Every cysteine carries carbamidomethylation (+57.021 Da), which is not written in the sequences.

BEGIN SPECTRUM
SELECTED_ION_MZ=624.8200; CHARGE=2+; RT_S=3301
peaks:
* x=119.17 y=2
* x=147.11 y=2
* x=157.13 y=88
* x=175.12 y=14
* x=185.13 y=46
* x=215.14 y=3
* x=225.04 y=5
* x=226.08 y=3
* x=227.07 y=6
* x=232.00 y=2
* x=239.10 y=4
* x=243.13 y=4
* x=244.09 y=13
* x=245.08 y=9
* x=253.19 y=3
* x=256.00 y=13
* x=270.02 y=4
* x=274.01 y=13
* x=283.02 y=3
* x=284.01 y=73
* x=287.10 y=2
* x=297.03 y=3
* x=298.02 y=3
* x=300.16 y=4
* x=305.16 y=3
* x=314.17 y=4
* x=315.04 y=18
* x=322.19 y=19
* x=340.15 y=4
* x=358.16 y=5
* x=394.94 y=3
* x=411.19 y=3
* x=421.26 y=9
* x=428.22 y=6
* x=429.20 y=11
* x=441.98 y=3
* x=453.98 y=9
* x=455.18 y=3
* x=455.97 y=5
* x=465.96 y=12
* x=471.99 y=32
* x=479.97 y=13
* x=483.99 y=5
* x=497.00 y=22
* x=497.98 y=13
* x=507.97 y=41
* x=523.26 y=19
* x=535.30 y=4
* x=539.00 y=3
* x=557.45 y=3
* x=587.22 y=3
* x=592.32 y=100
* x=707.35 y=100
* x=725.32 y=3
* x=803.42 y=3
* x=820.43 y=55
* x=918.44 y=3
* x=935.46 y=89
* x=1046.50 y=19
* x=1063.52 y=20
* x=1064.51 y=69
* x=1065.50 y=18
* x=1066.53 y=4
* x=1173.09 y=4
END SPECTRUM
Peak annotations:
- 175.12: y_1 +R
- 322.19: y_2 +F
- 421.26: y_3 +V
- 535.30: y_4 +N
- 592.32: y_5 +G
- 707.35: y_6 +D
- 820.43: y_7 +L
- 935.46: y_8 +D
- 1064.51: y_9 +Q[Deamidated]
- 185.13: b_2 +AL
- 314.17: b_3 +Q[Deamidated]
- 429.20: b_4 +D
- 305.16: y_2-NH3
- 918.44: y_8-NH3
- 1046.50: y_9-H2O
- 411.19: b_4-H2O
- 157.13: a_2
- 215.14: int. LQ[Deamidated]-CO
- 243.13: int. LQ[Deamidated]
- 245.08: int. Q[Deamidated]D
- 287.10: int. DGN
- 358.16: int. LQ[Deamidated]D
Possible peptides:
- ALQ[Deamidated]DLDGNVFR [99%]
Modified residues: deamidation on Q3
Formula: C54H85N15O19
Monoisotopic mass: 1247.6146 Da
Precursor mass error: +8.7 ppm
Cleavages seen: 9 of 10
From protein: Leucine-rich repeat-containing protein 15 (LRRC15, Q8TF66)
Protein's organism: Homo sapiens
Measured neutral mass: 1247.625 Da
Order not shown by the fragments: A1-L2

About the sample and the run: The sample was obtained from Homo sapiens. Dissociation method: HCD.